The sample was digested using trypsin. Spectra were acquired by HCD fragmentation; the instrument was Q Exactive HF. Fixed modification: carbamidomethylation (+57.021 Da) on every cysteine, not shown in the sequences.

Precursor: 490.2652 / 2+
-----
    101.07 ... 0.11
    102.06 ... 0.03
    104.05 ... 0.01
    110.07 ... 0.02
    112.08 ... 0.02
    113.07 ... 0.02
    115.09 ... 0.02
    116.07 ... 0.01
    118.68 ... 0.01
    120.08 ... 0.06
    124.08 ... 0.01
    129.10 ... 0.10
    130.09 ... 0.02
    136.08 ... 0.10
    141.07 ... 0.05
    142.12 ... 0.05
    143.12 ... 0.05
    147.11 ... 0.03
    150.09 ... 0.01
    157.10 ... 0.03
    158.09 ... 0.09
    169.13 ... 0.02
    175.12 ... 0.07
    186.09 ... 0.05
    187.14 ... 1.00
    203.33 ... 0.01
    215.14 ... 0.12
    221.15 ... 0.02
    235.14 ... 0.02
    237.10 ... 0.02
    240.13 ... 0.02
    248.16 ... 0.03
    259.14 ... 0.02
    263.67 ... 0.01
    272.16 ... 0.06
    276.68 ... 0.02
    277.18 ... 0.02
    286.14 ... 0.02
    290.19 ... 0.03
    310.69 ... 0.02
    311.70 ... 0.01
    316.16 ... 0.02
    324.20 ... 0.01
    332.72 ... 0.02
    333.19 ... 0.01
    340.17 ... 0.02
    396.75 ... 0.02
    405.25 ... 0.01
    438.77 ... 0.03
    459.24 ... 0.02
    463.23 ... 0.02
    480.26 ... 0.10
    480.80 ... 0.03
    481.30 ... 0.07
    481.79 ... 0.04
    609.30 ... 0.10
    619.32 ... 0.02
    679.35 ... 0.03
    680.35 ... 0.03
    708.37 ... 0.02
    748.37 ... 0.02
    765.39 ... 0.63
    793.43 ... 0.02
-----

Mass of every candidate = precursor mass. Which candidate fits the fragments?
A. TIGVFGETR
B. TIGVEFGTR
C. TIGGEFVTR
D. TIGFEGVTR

Choose B, TIGVEFGTR.

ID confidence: 99%
Peak annotations: {"a2": 187.14, "y7": 765.39, "b2": 215.14, "y5": 609.30, "y4": 480.26, "internal GV-CO": 129.10, "y1-NH3": 158.09, "y1": 175.12, "b3": 272.16, "F immonium": 120.08, "E immonium": 102.06, "internal GV": 157.10, "y6": 708.37, "y4-NH3": 463.23, "y3-NH3": 316.16, "internal GVE": 286.14, "y7-NH3": 748.37, "y2-NH3": 259.14, "y3": 333.19}